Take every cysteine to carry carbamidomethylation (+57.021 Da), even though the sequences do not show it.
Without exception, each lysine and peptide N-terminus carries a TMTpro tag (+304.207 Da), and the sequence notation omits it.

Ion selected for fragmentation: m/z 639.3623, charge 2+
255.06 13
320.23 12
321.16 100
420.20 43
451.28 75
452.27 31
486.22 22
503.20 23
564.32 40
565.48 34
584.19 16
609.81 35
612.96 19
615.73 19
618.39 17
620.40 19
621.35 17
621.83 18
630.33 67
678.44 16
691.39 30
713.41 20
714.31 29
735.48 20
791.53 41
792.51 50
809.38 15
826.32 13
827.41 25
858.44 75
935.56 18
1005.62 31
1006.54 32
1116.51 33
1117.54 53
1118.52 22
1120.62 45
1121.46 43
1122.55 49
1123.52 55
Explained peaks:
858.44  y8
420.20  b1
620.40  b3
691.39  b4
935.56  b6
1006.54  b7
255.06  y2-NH3
503.20  b2-H2O
630.33  precursor-H2O(2+)
Putative peptide: DTVAPFAPR, confident
Modifications: only the fixed ones | Protein's organism: Streptomyces formicae | Measured neutral mass: 1276.710 Da

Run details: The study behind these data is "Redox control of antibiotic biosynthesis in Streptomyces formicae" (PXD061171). The origin of the sample is Streptomyces formicae. Sample details: material: whole-cell biomass; medium: SFM agar; time: 5 days growth. Proteolysis: trypsin. The fragmentation method was CID, and the measurements were made on Orbitrap Eclipse. Fragments were measured at unit resolution, so match them within 0.5 m/z.